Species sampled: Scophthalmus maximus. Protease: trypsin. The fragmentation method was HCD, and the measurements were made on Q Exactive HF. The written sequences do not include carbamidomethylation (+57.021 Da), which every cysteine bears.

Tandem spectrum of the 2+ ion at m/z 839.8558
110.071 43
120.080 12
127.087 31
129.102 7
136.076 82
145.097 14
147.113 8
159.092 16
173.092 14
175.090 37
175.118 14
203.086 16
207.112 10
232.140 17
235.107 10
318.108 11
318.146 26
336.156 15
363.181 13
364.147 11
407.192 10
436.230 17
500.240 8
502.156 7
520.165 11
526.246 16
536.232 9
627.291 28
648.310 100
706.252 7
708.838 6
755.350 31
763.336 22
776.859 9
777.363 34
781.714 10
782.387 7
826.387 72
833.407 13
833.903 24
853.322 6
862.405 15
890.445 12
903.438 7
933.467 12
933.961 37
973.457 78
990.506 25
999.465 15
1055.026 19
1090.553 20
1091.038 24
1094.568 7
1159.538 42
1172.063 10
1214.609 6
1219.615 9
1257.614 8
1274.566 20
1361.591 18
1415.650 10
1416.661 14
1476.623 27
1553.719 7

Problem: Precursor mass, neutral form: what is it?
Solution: 1677.697 Da, found by subtracting 1.00728 from the m/z and multiplying the difference by 2.

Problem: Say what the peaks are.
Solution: {"imm(F)": 120.08, "imm(Y)": 136.08, "imm(W)": 159.09, "a2": 175.09, "y1": 175.12, "b2": 203.09, "y2": 232.14, "b3": 318.11, "y3": 363.18, "b5-18": 502.16, "b5": 520.17, "y4": 526.25, "y5": 627.29, "b6": 706.25, "y6": 755.35, "y7": 826.39, "b7": 853.32, "y8": 973.46, "y9": 1159.54, "y10": 1274.57, "y11": 1361.59, "y12": 1476.62}

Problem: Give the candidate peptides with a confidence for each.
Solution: AMDSDWFAQTYMGR 99%
Probable second peptide in the scan: ATYAELSILHSDTLHVDPDNFR (3+, m/z 838.75): b2 173.09, b3 336.16, b4 407.19, y3 436.23, b5 536.23, y5 648.31, y6 763.34, y7 862.41, y8 999.47, y12 1415.65